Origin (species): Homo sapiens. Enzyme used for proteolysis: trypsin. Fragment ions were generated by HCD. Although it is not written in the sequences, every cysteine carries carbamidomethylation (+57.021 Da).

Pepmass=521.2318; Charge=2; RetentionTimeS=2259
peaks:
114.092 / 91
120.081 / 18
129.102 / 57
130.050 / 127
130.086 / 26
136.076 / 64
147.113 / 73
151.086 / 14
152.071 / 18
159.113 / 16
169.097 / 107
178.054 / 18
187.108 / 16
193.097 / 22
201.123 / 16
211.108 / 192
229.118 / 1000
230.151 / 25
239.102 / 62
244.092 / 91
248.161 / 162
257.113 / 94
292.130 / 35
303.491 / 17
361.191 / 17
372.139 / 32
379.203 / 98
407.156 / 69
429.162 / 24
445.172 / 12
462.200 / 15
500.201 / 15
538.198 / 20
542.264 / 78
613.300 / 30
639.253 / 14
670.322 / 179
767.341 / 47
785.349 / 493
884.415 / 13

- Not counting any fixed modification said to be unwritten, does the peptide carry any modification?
  Yes, modified as follows: acetylation on the N-terminus.

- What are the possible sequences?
  (+42.01)-DVDGAYMTK, probable

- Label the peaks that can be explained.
  - y1, 147.113
- y2, 248.161
- y3, 379.203
- y4, 542.264
- y5, 613.300
- y6, 670.322
- y7, 785.349
- y8, 884.415
- b2, 257.113
- b3, 372.139
- b4, 429.162
- b5, 500.201
- y1-H2O, 129.102
- y1-NH3, 130.086
- y2-H2O, 230.151
- y3-H2O, 361.191
- y7-H2O, 767.341
- b2-H2O, 239.102
- a1, 130.050
- a2, 229.118
- DGA internal, 244.092
- GAY internal, 292.130
- DGAY internal, 407.156
- immonium Y, 136.076